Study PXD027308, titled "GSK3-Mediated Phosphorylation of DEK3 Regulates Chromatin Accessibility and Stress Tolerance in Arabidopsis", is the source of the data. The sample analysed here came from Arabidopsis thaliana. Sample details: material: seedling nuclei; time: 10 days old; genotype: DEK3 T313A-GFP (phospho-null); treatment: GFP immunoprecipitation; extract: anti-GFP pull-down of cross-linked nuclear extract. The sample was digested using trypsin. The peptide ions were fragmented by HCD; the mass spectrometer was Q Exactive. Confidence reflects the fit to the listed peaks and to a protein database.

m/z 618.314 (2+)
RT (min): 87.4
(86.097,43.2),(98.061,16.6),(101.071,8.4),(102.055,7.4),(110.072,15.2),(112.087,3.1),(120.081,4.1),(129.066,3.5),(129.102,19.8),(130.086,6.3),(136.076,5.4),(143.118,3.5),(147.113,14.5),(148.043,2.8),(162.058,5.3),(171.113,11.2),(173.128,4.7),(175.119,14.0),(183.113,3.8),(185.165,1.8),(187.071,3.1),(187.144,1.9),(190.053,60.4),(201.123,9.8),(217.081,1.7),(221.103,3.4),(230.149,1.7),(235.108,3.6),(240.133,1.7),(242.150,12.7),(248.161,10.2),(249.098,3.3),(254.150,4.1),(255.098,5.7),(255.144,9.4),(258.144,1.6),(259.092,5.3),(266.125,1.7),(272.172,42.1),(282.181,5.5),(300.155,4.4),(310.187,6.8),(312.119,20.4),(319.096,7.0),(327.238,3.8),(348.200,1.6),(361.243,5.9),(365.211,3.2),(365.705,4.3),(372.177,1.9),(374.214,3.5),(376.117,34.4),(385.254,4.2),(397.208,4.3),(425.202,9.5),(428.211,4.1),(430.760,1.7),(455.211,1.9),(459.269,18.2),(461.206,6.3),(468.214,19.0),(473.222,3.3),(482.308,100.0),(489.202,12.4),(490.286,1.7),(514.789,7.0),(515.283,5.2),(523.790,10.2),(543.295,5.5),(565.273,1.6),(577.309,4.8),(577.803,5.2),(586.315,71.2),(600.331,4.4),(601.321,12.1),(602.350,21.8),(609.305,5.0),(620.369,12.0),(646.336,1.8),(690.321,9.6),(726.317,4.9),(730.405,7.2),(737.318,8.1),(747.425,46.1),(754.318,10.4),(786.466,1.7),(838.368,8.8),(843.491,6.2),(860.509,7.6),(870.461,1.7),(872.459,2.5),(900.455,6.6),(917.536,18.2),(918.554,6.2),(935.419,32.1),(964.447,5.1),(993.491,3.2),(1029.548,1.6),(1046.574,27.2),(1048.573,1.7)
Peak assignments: y4 at 482.308, precursor-CH4SO++ at 586.315, b1 at 190.053, y6 at 747.425, L/I immonium at 86.097, y2 at 272.172, b3 at 376.117, y9 at 1046.574, b3-CH4SO at 312.119, y8++ at 459.269, y8 at 917.536, H immonium at 110.072, y1 at 175.119, IQ internal at 242.150, b4 at 489.202, GI internal at 171.113, b6 at 754.318, y9++ at 523.790, b6-CH4SO at 690.321, b4-CH4SO at 425.202, y2-NH3 at 255.144, Q immonium at 101.071, y7 at 860.509, E immonium at 102.055, y6-NH3 at 730.405, y9-H2O++ at 514.789, b2 at 319.096, y5++ at 310.187, b8-CH4SO at 900.455, a4 at 461.206, y7-NH3 at 843.491, b2-CH4SO at 255.098, a1 at 162.058, b8 at 964.447, precursor-H2O++ at 609.305, EGI internal at 300.155, y6-NH3++ at 365.705, y3 at 385.254, EGIQ internal at 428.211, GI-CO internal at 143.118, y6++ at 374.214, EG internal at 187.071, R-NH3 immonium at 112.087, y7++ at 430.760, QH internal at 266.125, HPI internal at 348.200, y9-NH3 at 1029.548
Putative peptide: (ac)-M(ox)EGIQHPIPR
Confidence in the match: 99%
Molecular formula: C53H86N16O16S
Theoretical neutral mass: 1234.6128 Da
Explained intensity: 69%
Bonds covered: 9 of 9
Residues the ladder does not order: none